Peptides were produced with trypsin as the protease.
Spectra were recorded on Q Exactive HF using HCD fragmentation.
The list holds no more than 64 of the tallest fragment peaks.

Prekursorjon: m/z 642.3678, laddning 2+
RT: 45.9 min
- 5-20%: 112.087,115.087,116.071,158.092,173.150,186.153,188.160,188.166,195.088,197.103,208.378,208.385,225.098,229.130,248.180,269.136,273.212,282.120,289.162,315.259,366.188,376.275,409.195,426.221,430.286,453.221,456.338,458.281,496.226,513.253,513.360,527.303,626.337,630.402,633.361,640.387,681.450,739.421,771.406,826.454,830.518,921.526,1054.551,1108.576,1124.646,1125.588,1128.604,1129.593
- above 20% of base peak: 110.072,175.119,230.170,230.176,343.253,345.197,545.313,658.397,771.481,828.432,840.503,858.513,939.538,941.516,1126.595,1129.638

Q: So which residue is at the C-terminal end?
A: Arginine (R)

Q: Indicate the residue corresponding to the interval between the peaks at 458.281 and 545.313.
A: The gap is 87.032, which matches serine (S), residue mass 87.032.

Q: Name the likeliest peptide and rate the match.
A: [+229.1629]-DLSLLSHGGR, probability 99%

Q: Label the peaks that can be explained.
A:
175.119  y(1)
289.162  y(3)
426.221  y(4)
513.253  y(5)
626.337  y(6)
739.421  y(7)
826.454  y(8)
939.538  y(9)
345.197  b(1)
458.281  b(2)
545.313  b(3)
658.397  b(4)
771.481  b(5)
858.513  b(6)
158.092  y(1)-NH3
409.195  y(4)-NH3
496.226  y(5)-NH3
921.526  y(9)-H2O
527.303  b(3)-H2O
640.387  b(4)-H2O
840.503  b(6)-H2O
430.286  a(2)
630.402  a(4)
830.518  a(6)
633.361  precursor-H2O++
195.088  internal HG
197.103  internal SH-CO
225.098  internal SH
282.120  internal SHG
110.072  imm H
112.087  imm R-NH3
230.170  whole tag

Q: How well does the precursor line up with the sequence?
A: The m/z calculates to 642.3671, so the error is +1.1 ppm.

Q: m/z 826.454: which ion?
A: The signal at m/z 826.454 is annotated y(8): the last 8 residues (SLLSHGGR), charge 1+.

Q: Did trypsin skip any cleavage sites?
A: No site was missed.